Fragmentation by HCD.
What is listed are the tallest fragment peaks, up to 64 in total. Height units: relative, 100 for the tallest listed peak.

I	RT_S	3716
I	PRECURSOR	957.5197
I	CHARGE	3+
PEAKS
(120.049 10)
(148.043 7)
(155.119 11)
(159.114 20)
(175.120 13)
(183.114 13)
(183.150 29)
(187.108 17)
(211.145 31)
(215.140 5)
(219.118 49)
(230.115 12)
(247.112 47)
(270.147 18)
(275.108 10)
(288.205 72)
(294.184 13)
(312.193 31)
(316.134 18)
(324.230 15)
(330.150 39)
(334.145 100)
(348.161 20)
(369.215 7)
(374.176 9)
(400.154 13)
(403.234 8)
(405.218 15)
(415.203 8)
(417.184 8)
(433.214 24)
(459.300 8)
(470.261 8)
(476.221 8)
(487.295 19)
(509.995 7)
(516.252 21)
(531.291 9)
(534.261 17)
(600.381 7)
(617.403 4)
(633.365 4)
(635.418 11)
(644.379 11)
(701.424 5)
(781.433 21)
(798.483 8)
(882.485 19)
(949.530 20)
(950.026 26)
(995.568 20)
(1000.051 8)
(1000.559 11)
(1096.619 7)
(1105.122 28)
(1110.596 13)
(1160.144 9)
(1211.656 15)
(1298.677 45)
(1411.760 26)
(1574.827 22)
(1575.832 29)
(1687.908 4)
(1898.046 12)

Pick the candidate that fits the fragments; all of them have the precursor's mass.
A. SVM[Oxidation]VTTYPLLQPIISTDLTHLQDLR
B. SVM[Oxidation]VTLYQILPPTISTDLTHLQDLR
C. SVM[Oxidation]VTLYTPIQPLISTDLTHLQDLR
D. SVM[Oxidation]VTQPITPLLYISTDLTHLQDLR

D fits best. Matches among the b and y ions: 16 for A, 16 for B, 16 for C and 21 for D.

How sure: 0.99
Interpreted peaks:
159.114: a2+
175.120: y1+
183.150: internal PI-CO
187.108: b2+
211.145: internal PI
215.140: internal IT
219.118: internal VM[Oxidation]-CO
230.115: internal TQ
247.112: internal VM[Oxidation]
270.147: b3-CH4SO+
288.205: y2+
294.184: internal PIT-H2O
312.193: internal PIT
316.134: b3-H2O+
324.230: internal PLL
330.150: internal M[Oxidation]VT-H2O
334.145: b3+
348.161: internal M[Oxidation]VT
369.215: b4-CH4SO+
403.234: y3+
405.218: a4+
415.203: b4-H2O+
433.214: b4+
470.261: b5-CH4SO+
476.221: internal M[Oxidation]VTQ
487.295: internal PLLY
516.252: b5-H2O+
531.291: y4+
534.261: b5+
600.381: internal PLLYI
635.418: internal PITPLL
644.379: y5+
781.433: y6+
882.485: y7+
949.530: y16++
950.026: y16++ 13C
995.568: y8+
1000.051: y17++
1000.559: y17++ 13C
1105.122: y19++
1110.596: y9+
1160.144: y20-H2O++
1298.677: y11+
1411.760: y12+
1574.827: y13+
1575.832: y13+ 13C
1687.908: y14+
1898.046: y16+